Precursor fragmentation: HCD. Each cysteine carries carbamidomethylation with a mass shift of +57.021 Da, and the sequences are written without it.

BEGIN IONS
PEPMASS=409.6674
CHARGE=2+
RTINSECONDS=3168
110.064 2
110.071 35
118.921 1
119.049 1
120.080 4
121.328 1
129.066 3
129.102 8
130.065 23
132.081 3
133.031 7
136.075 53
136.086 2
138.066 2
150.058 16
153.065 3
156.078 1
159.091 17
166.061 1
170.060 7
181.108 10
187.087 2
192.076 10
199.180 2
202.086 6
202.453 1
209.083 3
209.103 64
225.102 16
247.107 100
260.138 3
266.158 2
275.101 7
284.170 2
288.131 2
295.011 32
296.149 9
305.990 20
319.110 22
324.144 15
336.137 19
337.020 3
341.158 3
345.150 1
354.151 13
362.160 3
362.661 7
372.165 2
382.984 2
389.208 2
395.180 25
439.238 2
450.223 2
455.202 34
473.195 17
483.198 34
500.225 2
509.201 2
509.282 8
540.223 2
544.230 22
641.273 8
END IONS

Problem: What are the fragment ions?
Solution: {"immonium H": 110.071, "immonium Y": 136.075, "y1": 150.058, "immonium W": 159.091, "int(AH-CO)": 181.108, "int(AH)": 209.103, "a2": 247.107, "b2": 275.101, "int(HW-CO)": 296.149, "int(HW)": 324.144, "y2": 336.137, "y5++": 354.151, "int(YAH)": 372.165, "int(AHW)": 395.180, "a4": 455.202, "y3": 473.195, "b4": 483.198, "y4": 544.230}

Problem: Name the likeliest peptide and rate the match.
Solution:
#1 [Gln->pyro-Glu]-QYAHWM | 0.98